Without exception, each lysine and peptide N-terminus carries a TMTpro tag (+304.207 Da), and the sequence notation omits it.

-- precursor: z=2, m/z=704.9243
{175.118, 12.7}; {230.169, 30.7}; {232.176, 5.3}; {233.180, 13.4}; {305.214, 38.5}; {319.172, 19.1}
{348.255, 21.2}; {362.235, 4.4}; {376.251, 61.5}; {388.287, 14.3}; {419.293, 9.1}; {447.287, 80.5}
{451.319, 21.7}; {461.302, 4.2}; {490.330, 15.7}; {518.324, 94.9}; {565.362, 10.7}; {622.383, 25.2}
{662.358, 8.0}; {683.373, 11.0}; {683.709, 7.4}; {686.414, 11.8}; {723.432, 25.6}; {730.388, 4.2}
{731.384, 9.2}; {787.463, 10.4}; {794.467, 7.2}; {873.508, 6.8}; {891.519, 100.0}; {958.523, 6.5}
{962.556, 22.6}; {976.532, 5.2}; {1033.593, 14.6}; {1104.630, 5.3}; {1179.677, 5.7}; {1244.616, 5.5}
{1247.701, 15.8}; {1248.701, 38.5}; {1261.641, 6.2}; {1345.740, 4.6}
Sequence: AAAPATGNK
Match confidence: 0.99
PTMs: only the fixed ones
Elemental formula: C49[13C]14H107N13[15N]4O18
Calculated monoisotopic mass: 1407.8331 Da
Precursor error: +0.7 ppm
Explained intensity: 72%
Backbone bonds with an ion: 8 of 8
Order not fixed by the main ion series: none
Explained peaks:
{175.118, 12.7} (?); {230.169, 30.7} (?); {232.176, 5.3} (?); {233.180, 13.4} (?); {305.214, 38.5} (cleaved tag); {319.172, 19.1} (?)
{348.255, 21.2} (a1); {362.235, 4.4} (?); {376.251, 61.5} (b1); {388.287, 14.3} (?); {419.293, 9.1} (a2); {447.287, 80.5} (b2)
{451.319, 21.7} (y1); {461.302, 4.2} (?); {490.330, 15.7} (a3); {518.324, 94.9} (b3); {565.362, 10.7} (y2); {622.383, 25.2} (y3)
{662.358, 8.0} (?); {683.373, 11.0} (?); {683.709, 7.4} (?); {686.414, 11.8} (b5); {723.432, 25.6} (y4); {730.388, 4.2} (?)
{731.384, 9.2} (?); {787.463, 10.4} (b6); {794.467, 7.2} (y5); {873.508, 6.8} (y6-H2O); {891.519, 100.0} (y6); {958.523, 6.5} (b8)
{962.556, 22.6} (y7); {976.532, 5.2} (?); {1033.593, 14.6} (y8); {1104.630, 5.3} (?); {1179.677, 5.7} (?); {1244.616, 5.5} (?)
{1247.701, 15.8} (?); {1248.701, 38.5} (?); {1261.641, 6.2} (?); {1345.740, 4.6} (?)

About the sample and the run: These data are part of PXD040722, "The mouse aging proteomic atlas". The sample was taken from Mus musculus. The sample: strain: C57BL/6J; genotype: wild type; mixed in run: ages 6, 15, 24 and 30 months. Proteolysis was carried out with trypsin. Spectra from Orbitrap Fusion Lumos.